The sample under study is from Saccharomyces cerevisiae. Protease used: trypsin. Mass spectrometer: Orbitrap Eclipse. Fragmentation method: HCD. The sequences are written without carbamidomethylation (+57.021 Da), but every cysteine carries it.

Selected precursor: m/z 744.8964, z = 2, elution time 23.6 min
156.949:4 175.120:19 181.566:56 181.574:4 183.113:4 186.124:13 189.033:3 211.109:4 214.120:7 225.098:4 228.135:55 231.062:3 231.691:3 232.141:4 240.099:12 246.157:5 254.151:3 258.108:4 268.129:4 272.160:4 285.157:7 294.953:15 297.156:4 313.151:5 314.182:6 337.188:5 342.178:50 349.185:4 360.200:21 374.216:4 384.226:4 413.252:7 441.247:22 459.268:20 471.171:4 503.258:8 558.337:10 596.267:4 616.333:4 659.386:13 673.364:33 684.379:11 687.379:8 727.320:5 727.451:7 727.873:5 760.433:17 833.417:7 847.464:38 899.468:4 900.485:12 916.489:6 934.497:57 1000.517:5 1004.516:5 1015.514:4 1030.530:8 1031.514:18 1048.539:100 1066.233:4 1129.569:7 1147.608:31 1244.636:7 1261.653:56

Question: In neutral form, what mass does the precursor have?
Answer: 1487.778 Da, from (m/z − 1.00728) × 2.

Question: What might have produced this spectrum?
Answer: {"GK[Acetyl]NVNSSTTVVNAR": 0.98}

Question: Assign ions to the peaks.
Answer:
y1 175.120
y2 246.157
y3 360.200
y4 459.268
y5 558.337
y6 659.386
y7 760.433
y8 847.464
y9 934.497
y10 1048.539
y11 1147.608
y12 1261.653
b2 228.135
b3 342.178
b4 441.247
y9-H2O 916.489
y10-NH3 1031.514
y12-NH3 1244.636
b2-NH3 211.109
a3 314.182
a4 413.252
internal NV-CO 186.124
internal NV 214.120
internal K[Acetyl]N 285.157
internal K[Acetyl]NV 384.226

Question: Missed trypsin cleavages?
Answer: Zero missed sites.

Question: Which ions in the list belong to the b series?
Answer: b2, b3 and b4.